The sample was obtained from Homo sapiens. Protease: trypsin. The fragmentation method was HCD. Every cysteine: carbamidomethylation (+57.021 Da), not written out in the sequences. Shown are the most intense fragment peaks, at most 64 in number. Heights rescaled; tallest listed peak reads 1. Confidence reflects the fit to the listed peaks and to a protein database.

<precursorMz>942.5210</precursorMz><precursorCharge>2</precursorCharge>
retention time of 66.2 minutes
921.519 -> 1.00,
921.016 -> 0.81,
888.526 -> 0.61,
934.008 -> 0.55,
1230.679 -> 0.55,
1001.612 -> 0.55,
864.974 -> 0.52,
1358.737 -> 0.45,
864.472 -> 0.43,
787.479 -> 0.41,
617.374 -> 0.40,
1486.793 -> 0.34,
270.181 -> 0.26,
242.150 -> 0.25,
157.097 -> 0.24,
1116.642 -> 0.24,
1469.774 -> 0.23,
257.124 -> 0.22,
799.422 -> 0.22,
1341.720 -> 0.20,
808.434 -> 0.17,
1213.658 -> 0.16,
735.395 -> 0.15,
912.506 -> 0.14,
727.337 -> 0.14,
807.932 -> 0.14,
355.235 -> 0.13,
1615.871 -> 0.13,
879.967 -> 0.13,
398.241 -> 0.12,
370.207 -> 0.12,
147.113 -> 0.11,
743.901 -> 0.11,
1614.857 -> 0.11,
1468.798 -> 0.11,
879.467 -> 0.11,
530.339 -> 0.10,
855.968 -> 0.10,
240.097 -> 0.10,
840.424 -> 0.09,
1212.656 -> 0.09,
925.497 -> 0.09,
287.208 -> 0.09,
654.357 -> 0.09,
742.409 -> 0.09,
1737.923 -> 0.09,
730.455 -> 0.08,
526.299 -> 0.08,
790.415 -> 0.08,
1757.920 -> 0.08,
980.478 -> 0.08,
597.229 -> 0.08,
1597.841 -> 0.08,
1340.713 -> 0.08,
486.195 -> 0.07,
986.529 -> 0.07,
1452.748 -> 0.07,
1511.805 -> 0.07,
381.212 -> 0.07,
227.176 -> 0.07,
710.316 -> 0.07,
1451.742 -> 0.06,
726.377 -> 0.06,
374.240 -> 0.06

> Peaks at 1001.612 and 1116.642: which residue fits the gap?
The interval measures 115.030 and matches aspartate (D), residue mass 115.027.

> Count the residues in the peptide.
Number of residues: 16.

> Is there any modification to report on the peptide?
Yes. What should be reported: carbamylation on the N-terminus.

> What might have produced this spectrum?
[Carbamyl]-LLQQQNDITGLSRQVK
ID confidence: very high, 99%
Close rivals: none close

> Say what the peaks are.
147.113 = y1, 374.240 = y3, 530.339 = y4, 617.374 = y5, 730.455 = y6, 787.479 = y7, 888.526 = y8, 1001.612 = y9, 1116.642 = y10, 1230.679 = y11, 1358.737 = y12, 1486.793 = y13, 743.901 = y13++, 1614.857 = y14, 807.932 = y14++, 864.472 = y15++, 157.097 = b1, 270.181 = b2, 398.241 = b3, 526.299 = b4, 654.357 = b5, 1737.923 = b15, 1213.658 = y11-NH3, 1341.720 = y12-NH3, 1468.798 = y13-H2O, 1469.774 = y13-NH3, 735.395 = y13-NH3++, 1597.841 = y14-NH3, 799.422 = y14-NH3++, 855.968 = y15-NH3++, 381.212 = b3-NH3, 934.008 = p-NH3++, 242.150 = int. LQ, 257.124 = int. QQ, 370.207 = int. LQQ, 486.195 = int. QQND, 808.434 = y14++ iso1, 864.974 = y15++ iso1, 1615.871 = y14 iso1

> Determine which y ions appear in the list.
y1, y3, y4, y5, y6, y7, y8, y9, y10, y11, y12, y13, y14 and y15.

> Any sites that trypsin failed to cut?
Missed cleavage count: 1; located after R13.